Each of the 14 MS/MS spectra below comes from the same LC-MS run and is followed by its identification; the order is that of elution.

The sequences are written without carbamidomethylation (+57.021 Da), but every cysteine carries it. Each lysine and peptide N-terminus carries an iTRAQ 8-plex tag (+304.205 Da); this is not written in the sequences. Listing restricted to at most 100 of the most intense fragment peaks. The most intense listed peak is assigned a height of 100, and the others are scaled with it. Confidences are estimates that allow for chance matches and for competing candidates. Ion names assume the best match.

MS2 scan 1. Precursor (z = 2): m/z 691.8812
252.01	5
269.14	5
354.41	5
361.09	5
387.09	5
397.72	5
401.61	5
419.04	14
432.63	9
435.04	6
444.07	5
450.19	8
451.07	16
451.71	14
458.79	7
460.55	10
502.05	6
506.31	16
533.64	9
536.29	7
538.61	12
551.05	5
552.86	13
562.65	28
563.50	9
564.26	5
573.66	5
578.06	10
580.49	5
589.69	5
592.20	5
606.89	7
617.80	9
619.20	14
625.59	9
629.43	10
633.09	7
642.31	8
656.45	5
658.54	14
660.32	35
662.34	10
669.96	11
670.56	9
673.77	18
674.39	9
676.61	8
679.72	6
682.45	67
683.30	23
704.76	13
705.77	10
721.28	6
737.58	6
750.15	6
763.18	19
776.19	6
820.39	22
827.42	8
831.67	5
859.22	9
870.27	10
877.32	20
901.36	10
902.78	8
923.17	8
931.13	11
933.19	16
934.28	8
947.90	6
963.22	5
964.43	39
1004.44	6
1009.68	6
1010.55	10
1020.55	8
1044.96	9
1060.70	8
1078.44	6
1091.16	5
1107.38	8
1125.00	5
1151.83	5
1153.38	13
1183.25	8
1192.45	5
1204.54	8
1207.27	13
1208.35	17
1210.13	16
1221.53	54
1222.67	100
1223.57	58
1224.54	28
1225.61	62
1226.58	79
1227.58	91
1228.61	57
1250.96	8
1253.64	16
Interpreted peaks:
- 450.19: y4
- 662.34: y6
- 763.18: y7
- 877.32: y9
- 964.43: y10
- 419.04: b1
- 506.31: b2
- 721.28: b5
- 1020.55: b8
- 1107.38: b9
- 1208.35: b10
- 592.20: a4
- 820.39: y8 or b6
- 682.45: prec-H2O 2+
Peptide call: NSGGTVLSSTR [0.90]
Source protein: Congo red hypersensitive protein 2 (UTR2, P32623); Residues the ladder does not order: V6-L7

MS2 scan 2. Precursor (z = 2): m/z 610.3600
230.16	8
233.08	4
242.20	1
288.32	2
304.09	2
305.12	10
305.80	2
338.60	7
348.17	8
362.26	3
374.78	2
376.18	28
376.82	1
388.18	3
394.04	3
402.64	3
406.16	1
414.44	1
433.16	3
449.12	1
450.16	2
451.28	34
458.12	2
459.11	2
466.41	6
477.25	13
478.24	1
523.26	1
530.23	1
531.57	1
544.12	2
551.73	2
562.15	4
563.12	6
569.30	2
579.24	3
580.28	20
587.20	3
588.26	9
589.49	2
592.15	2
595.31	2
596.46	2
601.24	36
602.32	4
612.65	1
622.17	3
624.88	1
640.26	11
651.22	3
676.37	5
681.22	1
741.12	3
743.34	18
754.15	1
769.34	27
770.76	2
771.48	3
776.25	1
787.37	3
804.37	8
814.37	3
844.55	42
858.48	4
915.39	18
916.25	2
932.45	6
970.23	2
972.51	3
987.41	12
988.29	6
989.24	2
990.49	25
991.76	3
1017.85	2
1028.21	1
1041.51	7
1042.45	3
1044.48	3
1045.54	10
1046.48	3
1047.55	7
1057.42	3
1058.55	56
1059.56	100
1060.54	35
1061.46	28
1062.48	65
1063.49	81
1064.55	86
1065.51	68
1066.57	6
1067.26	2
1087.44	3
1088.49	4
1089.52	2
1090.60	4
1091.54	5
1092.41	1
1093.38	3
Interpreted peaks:
- 771.48: y6
- 858.48: y7
- 362.26: b1
- 676.37: b4
- 804.37: b5
- 932.45: b6
- 1045.54: b7
- 640.26: y5-NH3
- 787.37: b5-NH3
- 915.39: b6-NH3
- 601.24: prec-H2O 2+
- 916.25: b6-NH3 isotope
- 1046.48: b7 isotope
Peptide call: GSNLQQIR [0.90]
Source protein: Protein SCP160 (SCP160, P06105); Residues the ladder does not order: N3-L4

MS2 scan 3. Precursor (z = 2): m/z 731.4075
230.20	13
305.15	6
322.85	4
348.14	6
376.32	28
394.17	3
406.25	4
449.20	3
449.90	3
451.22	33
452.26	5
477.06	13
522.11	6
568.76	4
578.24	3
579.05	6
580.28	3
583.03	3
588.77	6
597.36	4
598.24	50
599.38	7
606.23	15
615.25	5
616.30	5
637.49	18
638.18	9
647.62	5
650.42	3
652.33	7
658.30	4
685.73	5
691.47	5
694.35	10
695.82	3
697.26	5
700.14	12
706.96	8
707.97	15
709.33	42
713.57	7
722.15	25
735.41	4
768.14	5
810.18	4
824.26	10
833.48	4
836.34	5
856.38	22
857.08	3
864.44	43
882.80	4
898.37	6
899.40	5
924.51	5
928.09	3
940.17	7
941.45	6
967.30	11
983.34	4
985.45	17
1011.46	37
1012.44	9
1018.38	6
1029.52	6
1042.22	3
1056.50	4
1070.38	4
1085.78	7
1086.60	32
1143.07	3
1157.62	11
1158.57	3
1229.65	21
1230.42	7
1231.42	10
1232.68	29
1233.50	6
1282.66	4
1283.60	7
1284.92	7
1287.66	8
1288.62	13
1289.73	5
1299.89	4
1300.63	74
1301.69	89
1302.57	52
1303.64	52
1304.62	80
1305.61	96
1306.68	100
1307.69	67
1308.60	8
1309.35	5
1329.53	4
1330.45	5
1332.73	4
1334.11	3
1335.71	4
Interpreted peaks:
- 451.22: y1
- 598.24: y2
- 856.38: y4
- 985.45: y5
- 1086.60: y6
- 376.32: b1
- 477.06: b2
- 606.23: b3
- 735.41: b4
- 864.44: b5
- 1011.46: b6
- 967.30: y5-H2O
- 348.14: a1
- 449.20: a2
- 578.24: a3
- 722.15: prec-H2O 2+
- 452.26: y1 isotope
- 599.38: y2 isotope
- 1012.44: b6 isotope
Peptide call: ATEEEFK [0.95]
Source protein: Eukaryotic translation initiation factor 3 subunit A (RPG1, P38249); Residues the ladder does not order: none

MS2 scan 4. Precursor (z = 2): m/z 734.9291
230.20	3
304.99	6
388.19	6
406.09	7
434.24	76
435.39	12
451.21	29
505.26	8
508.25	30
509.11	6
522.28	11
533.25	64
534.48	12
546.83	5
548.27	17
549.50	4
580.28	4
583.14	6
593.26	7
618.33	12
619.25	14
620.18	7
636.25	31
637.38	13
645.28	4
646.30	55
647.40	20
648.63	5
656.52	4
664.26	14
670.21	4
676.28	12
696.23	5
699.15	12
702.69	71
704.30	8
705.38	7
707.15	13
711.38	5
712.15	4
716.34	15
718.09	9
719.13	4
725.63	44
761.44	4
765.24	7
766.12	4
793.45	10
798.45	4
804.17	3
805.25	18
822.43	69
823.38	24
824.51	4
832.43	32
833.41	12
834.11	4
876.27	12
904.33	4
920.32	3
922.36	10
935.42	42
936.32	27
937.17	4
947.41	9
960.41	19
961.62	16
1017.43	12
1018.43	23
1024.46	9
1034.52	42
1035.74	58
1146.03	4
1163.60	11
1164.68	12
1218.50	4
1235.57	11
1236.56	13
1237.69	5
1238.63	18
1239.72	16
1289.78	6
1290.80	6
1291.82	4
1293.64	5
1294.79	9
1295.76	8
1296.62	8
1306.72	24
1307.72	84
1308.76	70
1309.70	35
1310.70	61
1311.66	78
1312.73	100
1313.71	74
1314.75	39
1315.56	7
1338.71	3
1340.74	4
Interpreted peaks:
- 451.21: y1
- 522.28: y2
- 593.26: y3
- 664.26: y4
- 793.45: y5
- 922.36: y6
- 1035.74: y7
- 434.24: b1
- 676.28: b3
- 805.25: b4
- 876.27: b5
- 947.41: b6
- 1018.43: b7
- 505.26: y2-NH3
- 904.33: y6-H2O
- 406.09: a1
- 725.63: prec-H2O 2+
- 435.39: b1 isotope
Peptide call: EIEEAAAK [0.99]
Source protein: Eukaryotic translation initiation factor 3 subunit A (RPG1, P38249); Residues the ladder does not order: none

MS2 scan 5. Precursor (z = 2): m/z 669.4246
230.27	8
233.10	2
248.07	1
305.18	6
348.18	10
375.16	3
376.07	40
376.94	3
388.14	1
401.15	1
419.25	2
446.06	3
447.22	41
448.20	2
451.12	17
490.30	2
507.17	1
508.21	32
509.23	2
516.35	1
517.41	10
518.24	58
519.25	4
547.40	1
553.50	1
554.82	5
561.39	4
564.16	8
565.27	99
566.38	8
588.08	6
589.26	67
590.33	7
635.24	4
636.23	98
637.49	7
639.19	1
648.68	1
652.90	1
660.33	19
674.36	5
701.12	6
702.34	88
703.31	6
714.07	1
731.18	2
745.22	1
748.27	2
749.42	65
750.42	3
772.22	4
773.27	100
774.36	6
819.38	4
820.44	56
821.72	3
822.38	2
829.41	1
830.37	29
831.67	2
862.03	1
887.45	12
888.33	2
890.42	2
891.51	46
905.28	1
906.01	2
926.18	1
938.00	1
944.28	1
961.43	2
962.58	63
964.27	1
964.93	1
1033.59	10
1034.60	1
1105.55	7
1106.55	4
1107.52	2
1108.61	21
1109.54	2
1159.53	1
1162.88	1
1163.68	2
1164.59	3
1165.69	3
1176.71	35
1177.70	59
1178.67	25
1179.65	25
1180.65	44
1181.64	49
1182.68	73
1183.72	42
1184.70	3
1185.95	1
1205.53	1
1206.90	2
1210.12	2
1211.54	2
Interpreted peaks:
- 451.12: y1
- 508.21: y2
- 565.27: y3
- 636.23: y4
- 749.42: y5
- 375.16: y5 2+
- 820.44: y6
- 891.51: y7
- 962.58: y8
- 376.07: b1
- 447.22: b2
- 518.24: b3
- 589.26: b4
- 702.34: b5
- 773.27: b6
- 830.37: b7
- 887.45: b8
- 348.18: a1
- 419.25: a2
- 674.36: a5
- 660.33: prec-H2O 2+
- 376.94: b1 isotope
- 448.20: b2 isotope
- 509.23: y2 isotope
- 519.25: b3 isotope
- 566.38: y3 isotope
- 590.33: b4 isotope
- 703.31: b5 isotope
- 750.42: y5 isotope
- 774.36: b6 isotope
- 888.33: b8 isotope
Peptide call: AAAALAGGK [0.99]
Residues the ladder does not order: none

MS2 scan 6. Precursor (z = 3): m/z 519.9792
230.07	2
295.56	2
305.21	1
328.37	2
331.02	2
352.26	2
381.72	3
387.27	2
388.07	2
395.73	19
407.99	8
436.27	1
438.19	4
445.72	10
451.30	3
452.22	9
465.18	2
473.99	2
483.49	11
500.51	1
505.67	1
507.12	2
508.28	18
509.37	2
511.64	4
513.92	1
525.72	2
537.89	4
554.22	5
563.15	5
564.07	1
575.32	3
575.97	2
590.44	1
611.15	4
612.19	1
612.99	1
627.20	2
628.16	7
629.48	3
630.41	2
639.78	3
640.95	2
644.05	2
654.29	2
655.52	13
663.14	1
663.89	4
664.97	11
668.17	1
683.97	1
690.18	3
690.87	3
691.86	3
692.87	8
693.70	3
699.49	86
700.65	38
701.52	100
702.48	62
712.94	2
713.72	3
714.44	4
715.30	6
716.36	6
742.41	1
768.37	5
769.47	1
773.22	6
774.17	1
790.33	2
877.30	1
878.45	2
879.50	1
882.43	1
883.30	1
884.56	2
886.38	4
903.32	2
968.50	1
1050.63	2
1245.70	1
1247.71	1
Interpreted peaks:
- 451.30: y1
- 508.28: y2
- 655.52: y3
- 768.37: y4
- 395.73: b4 2+
- 903.32: b5
- 452.22: b5 2+
- 1050.63: b6
- 525.72: b6 2+
- 554.22: b7 2+
- 509.37: y2 isotope
- 769.47: y4 isotope
Peptide call: REAELFGK [0.90]
Source protein: Leucine--tRNA ligase, cytoplasmic (CDC60, P26637); Residues the ladder does not order: R1-E4

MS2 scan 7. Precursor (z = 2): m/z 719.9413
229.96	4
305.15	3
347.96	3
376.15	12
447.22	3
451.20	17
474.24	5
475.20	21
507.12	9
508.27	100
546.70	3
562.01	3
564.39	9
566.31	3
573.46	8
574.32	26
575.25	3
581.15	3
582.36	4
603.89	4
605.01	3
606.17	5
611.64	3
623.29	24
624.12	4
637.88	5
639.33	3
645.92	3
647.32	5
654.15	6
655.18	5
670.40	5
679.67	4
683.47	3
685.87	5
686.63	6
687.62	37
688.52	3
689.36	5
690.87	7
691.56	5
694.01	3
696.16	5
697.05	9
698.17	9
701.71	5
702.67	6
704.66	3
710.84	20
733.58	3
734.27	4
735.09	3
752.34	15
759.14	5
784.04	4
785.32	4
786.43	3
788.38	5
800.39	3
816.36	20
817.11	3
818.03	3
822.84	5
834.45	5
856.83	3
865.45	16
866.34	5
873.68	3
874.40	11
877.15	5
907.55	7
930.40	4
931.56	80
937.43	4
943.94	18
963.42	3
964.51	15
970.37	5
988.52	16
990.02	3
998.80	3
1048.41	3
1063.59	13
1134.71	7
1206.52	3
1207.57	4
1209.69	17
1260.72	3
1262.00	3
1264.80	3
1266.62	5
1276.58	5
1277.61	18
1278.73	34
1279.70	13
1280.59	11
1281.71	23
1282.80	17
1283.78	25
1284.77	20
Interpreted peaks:
- 451.20: y1
- 508.27: y2
- 623.29: y3
- 752.34: y4
- 865.45: y5
- 964.51: y6
- 1063.59: y7
- 376.15: b1
- 475.20: b2
- 574.32: b3
- 816.36: b5
- 931.56: b6
- 988.52: b7
- 734.27: y4-H2O
- 447.22: a2
- 710.84: prec-H2O 2+
- 575.25: b3 isotope
- 624.12: y3 isotope
- 735.09: y4-H2O isotope
- 866.34: y5 isotope
Peptide call: AVVIEDGK [0.99]
Residues the ladder does not order: none

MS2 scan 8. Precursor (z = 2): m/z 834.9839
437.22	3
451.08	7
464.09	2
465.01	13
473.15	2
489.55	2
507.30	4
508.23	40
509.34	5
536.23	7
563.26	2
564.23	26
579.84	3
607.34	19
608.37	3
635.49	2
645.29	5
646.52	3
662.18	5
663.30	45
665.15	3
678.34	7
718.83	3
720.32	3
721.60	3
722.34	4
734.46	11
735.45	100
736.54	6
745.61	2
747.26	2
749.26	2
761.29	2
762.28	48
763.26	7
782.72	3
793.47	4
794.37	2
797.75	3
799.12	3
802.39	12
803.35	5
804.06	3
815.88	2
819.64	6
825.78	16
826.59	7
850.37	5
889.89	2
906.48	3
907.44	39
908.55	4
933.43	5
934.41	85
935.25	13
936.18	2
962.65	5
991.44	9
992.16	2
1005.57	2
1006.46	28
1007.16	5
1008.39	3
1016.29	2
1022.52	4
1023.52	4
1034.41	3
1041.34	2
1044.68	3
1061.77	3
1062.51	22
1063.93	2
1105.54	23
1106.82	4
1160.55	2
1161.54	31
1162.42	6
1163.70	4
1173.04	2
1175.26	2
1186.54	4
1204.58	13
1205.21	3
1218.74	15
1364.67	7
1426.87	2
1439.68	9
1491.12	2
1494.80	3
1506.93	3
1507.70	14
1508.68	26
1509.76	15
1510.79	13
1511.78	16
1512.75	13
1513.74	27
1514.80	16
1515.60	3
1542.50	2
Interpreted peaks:
- 508.23: y2
- 607.34: y3
- 678.34: y4
- 735.45: y5
- 850.37: y6
- 907.44: y7
- 1006.46: y8
- 1105.54: y9
- 1204.58: y10
- 465.01: b1
- 564.23: b2
- 663.30: b3
- 762.28: b4
- 934.41: b6
- 991.44: b7
- 1062.51: b8
- 1161.54: b9
- 1186.54: y10-H2O
- 645.29: b3-H2O
- 802.39: b5-NH3
- 437.22: a1
- 536.23: a2
- 734.46: a4
- 906.48: a6
- 825.78: prec-H2O 2+
- 509.34: y2 isotope
- 608.37: y3 isotope
- 736.54: y5 isotope
- 763.26: b4 isotope
- 803.35: b5-NH3 isotope
- 908.55: y7 isotope
- 935.25: b6 isotope
- 1162.42: b9 isotope
Peptide call: CVVVGDGAVGK [0.99]
Source protein: Cell division control protein 42 (CDC42, P19073); Residues the ladder does not order: G10-K11

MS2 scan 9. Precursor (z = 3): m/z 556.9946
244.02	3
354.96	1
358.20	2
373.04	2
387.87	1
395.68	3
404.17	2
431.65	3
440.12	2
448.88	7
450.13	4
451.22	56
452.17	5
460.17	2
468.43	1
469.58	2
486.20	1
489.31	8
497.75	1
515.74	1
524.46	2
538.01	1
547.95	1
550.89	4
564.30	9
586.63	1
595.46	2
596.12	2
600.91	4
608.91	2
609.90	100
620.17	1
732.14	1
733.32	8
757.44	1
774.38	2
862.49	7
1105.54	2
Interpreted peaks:
- 451.22: y1
- 564.30: y2
- 733.32: b4
- 862.49: b5
- 431.65: b5 2+
- 489.31: b6 2+
- 609.90: b8 2+
- 600.91: b8-H2O 2+
- 550.89: prec-H2O 3+
- 452.17: y1 isotope
Peptide call: DLSIEDQIK [0.99]
Source protein: tRNA acetyltransferase TAN1 (TAN1, P53072); Residues the ladder does not order: D1-I4

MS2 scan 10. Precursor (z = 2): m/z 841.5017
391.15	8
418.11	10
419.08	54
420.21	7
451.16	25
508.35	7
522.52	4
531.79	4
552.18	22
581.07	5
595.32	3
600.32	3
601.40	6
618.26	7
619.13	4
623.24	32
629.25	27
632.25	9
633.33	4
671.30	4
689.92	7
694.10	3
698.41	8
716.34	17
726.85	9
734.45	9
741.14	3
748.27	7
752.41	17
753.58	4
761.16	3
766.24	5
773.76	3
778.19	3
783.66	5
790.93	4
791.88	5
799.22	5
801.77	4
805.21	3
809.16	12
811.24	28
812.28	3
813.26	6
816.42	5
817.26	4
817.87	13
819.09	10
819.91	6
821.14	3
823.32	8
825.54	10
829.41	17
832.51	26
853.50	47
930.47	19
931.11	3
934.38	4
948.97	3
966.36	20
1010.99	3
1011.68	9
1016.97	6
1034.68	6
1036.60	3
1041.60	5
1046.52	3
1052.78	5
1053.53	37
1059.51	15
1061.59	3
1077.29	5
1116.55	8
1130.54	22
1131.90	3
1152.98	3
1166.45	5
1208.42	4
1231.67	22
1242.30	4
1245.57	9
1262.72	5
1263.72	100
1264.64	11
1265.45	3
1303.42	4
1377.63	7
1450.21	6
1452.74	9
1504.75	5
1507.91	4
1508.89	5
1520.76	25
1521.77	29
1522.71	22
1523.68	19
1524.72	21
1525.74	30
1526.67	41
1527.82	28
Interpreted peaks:
- 451.16: y1
- 552.18: y2
- 623.24: y3
- 752.41: y4
- 853.50: y5
- 966.36: y6
- 1053.53: y7
- 1263.72: y9
- 632.25: y9 2+
- 419.08: b1
- 629.25: b3
- 716.34: b4
- 829.41: b5
- 930.47: b6
- 1059.51: b7
- 1130.54: b8
- 1231.67: b9
- 734.45: y4-H2O
- 1036.60: y7-NH3
- 1245.57: y9-H2O
- 698.41: b4-H2O
- 1041.60: b7-H2O
- 391.15: a1
- 601.40: a3
- 832.51: prec-H2O 2+
- 420.21: b1 isotope
- 753.58: y4 isotope
- 1264.64: y9 isotope
Peptide call: NPLSLTEATK [0.99]
Source protein: Nucleoporin NUP2 (NUP2, P32499); Residues the ladder does not order: P2-L3

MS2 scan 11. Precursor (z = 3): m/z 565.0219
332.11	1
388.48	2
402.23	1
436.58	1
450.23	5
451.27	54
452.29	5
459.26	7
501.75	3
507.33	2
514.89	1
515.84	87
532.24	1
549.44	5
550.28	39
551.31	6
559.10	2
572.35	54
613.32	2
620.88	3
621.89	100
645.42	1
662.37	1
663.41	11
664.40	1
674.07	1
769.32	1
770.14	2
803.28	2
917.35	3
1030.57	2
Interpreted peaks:
- 451.27: y1
- 550.28: y2
- 663.41: y3
- 917.35: b5
- 459.26: b5 2+
- 1030.57: b6
- 515.84: b6 2+
- 572.35: b7 2+
- 621.89: b8 2+
- 450.23: b5-H2O 2+
- 559.10: prec-H2O 3+
- 452.29: y1 isotope
- 551.31: y2 isotope
- 664.40: y3 isotope
Peptide call: QQLENLLVK [0.99]
Source protein: Eukaryotic translation initiation factor 3 subunit A (RPG1, P38249); Residues the ladder does not order: Q1-N5

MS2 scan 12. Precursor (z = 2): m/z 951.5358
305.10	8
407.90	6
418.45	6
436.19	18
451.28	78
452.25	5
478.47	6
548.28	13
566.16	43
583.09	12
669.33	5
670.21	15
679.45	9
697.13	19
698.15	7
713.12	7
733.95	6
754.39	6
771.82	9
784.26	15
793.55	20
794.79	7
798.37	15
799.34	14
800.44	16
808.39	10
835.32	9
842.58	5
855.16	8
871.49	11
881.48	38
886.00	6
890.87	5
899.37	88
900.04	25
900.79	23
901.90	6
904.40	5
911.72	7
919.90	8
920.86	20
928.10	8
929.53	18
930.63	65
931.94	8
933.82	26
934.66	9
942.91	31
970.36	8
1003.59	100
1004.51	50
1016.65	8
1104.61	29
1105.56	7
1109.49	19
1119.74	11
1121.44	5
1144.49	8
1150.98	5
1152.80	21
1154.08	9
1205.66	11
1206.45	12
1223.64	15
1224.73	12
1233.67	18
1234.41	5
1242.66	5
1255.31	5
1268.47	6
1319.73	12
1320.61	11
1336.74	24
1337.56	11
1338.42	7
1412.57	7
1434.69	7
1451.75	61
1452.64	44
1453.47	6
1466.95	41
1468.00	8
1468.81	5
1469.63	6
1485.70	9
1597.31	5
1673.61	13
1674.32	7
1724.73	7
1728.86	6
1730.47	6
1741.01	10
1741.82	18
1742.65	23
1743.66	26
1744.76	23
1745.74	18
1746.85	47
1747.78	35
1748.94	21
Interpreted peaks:
- 451.28: y1
- 566.16: y2
- 679.45: y3
- 793.55: y4
- 1003.59: y6
- 1104.61: y7
- 1319.73: y9
- 1466.95: y10
- 733.95: y10 2+
- 436.19: b1
- 798.37: b4
- 899.37: b5
- 1109.49: b7
- 1223.64: b8
- 1336.74: b9
- 1451.75: b10
- 548.28: y2-H2O
- 881.48: b5-H2O
- 1434.69: b10-NH3
- 669.33: a3
- 871.49: a5
- 1205.66: y8 or b8-H2O
- 942.91: prec-H2O 2+
- 452.25: y1 isotope
- 1004.51: y6 isotope
- 1105.56: y7 isotope
- 1224.73: b8 isotope
- 1320.61: y9 isotope
- 1337.56: b9 isotope
- 1452.64: b10 isotope
- 1468.00: y10 isotope
Peptide call: MFNTTPINIDK [0.99]
Source protein: 3-hydroxyanthranilate 3,4-dioxygenase (BNA1, P47096); Residues the ladder does not order: N3-T4, P6-I7

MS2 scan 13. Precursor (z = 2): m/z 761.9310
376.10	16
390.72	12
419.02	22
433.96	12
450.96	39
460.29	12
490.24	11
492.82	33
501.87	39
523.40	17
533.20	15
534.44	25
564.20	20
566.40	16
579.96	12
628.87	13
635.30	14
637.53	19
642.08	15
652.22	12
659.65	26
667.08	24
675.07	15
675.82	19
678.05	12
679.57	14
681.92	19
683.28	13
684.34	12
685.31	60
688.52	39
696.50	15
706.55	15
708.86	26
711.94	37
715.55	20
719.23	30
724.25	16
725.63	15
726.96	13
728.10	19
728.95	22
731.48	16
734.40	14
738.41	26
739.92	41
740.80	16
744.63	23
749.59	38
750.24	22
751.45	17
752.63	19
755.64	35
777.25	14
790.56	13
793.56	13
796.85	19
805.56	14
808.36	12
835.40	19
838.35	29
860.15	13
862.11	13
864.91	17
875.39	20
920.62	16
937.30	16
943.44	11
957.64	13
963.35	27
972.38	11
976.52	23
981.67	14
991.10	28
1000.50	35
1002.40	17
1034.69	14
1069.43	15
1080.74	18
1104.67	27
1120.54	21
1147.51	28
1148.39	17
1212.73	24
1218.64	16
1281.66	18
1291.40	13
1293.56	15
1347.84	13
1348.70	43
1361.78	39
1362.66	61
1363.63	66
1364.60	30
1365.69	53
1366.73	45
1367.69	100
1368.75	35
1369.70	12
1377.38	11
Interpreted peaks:
- 1104.67: y10
- 490.24: b2
- 637.53: b3
- 750.24: b4
- 920.62: b6
- 1120.54: b8
- 1348.70: b10
Peptide call: NAFIGLAELDR [0.90]
Source protein: Coatomer subunit beta (SEC26, P41810); Residues the ladder does not order: G5-L6, A7-E8, L9-D10

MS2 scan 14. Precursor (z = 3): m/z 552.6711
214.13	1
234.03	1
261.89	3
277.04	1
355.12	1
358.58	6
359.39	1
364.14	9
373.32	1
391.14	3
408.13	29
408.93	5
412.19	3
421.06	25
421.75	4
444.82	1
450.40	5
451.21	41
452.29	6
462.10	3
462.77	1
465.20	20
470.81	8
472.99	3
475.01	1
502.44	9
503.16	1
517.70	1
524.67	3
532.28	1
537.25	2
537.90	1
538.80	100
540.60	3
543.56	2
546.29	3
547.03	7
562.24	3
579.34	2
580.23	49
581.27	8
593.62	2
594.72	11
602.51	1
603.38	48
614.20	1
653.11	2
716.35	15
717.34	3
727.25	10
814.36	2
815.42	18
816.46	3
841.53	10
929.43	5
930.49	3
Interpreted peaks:
- 451.21: y1
- 580.23: y2
- 727.25: y3
- 364.14: y3 2+
- 841.53: y4
- 421.06: y4 2+
- 470.81: y5 2+
- 716.35: b4
- 358.58: b4 2+
- 815.42: b5
- 408.13: b5 2+
- 929.43: b6
- 465.20: b6 2+
- 538.80: b7 2+
- 603.38: b8 2+
- 562.24: y2-H2O
- 412.19: y4-H2O 2+
- 594.72: b8-H2O 2+ or b8-NH3 2+
- 452.29: y1 isotope
- 581.27: y2 isotope
- 717.34: b4 isotope
- 816.46: b5 isotope
- 930.49: b6 isotope
Peptide call: INALVNFEK [0.99]
Source protein: Bud site selection protein RAX2 (RAX2, Q12465); Residues the ladder does not order: I1-L4

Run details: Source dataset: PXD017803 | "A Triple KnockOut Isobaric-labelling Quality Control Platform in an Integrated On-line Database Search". Sample origin: Saccharomyces cerevisiae. Yeast digests labelled with TMTpro following the SL-TMT protocol; analysed on Orbitrap Fusion/Fusion Lumos by real-time search SPS-MS3 or high-resolution MS2. Peptides were generated by digestion with trypsin. For these spectra the fragmentation method was CID. Fragment masses are of low resolution, good to about 0.5 m/z.